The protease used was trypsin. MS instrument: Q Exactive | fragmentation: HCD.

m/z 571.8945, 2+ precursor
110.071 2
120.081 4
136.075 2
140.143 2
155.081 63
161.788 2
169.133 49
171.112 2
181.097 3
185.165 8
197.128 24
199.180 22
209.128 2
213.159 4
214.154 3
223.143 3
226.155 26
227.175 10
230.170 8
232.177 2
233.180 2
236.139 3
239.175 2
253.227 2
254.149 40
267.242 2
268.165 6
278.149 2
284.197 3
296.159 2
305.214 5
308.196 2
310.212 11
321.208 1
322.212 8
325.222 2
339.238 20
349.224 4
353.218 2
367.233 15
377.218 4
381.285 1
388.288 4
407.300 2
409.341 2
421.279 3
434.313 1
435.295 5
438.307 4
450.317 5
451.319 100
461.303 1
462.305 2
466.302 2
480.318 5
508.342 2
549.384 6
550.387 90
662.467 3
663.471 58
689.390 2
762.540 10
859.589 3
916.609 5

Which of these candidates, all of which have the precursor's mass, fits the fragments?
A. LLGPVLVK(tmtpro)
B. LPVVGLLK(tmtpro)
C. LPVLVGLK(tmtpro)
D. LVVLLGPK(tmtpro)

Choice A, LLGPVLVK(tmtpro). The matched b and y ions number 9 for A, 3 for B, 2 for C and 2 for D.

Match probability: 99%
Assigned peaks: {"y1": 451.319, "y2": 550.387, "y3": 663.471, "y4": 762.540, "y5": 859.589, "y6": 916.609, "b2": 227.175, "b3": 284.197, "b5": 480.318, "b5-H2O": 462.305, "a2": 199.180, "internal-GP": 155.081, "internal-PV-CO": 169.133, "internal-LG": 171.112, "internal-VL-CO": 185.165, "internal-PV": 197.128, "internal-VL": 213.159, "internal-GPV": 254.149, "internal-LGP": 268.165, "internal-PVL": 310.212, "internal-LGPV": 367.233, "cleaved tag": 305.214}